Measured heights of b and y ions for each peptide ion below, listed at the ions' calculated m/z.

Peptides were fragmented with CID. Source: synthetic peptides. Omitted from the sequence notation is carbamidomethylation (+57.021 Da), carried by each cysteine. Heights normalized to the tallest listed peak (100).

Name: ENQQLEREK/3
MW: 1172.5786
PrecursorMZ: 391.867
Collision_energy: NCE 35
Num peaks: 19
147.113 8 y1+
216.632 12 y3++
244.093 3 b2+
276.155 12 y2+
281.153 40 y4++
337.695 100 y5++
372.151 29 b3+
401.725 84 y6++
432.257 4 y3+
449.723 5 b7++
465.754 51 y7++
500.210 11 b4+
514.244 16 b8++
522.775 31 y8++
561.299 9 y4+
613.294 2 b5+
674.383 1 y5+
742.337 1 b6+
802.442 1 y6+

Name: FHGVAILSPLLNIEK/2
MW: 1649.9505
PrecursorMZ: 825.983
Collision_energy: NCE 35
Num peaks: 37
276.155 3 y2+
285.135 31 b2+
342.156 18 b3+
389.239 4 y3+
413.235 10 b8++
441.224 20 b4+
457.271 1 y8++
461.761 1 b9++
503.282 10 y4+
512.262 27 b5+
518.303 1 b10++
570.355 1 y10++
574.845 1 b11++
616.366 10 y5+
625.346 64 b6+
631.866 2 b12++
655.408 3 y12++
688.408 2 b13++
729.451 3 y6+
738.430 74 b7+
752.448 18 y14++
752.930 18 b14++
825.462 1 b8+
826.503 1 y7+
913.535 100 y8+
922.515 2 b9+
1026.619 84 y9+
1035.599 6 b10+
1139.703 47 y10+
1148.683 10 b11+
1210.741 67 y11+
1262.726 6 b12+
1309.809 10 y12+
1366.830 62 y13+
1375.810 5 b13+
1503.889 1 y14+
1504.852 4 b14+

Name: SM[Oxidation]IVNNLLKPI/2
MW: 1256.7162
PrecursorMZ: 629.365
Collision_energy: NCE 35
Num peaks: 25
229.155 74 y2+
235.075 4 b2+
292.213 1 y5++
348.159 6 b3+
349.234 1 y6++
357.250 31 y3+
406.255 1 y7++
447.227 5 b4+
470.334 9 y4+
512.332 1 y9++
515.292 1 b9++
561.270 2 b5+
563.818 8 b10++
583.418 4 y5+
585.849 1 y10++
675.313 2 b6+
697.461 3 y6+
788.397 11 b7+
811.504 11 y7+
901.481 42 b8+
910.572 8 y8+
1023.656 9 y9+
1029.576 100 b9+
1126.629 1 b10+
1170.692 1 y10+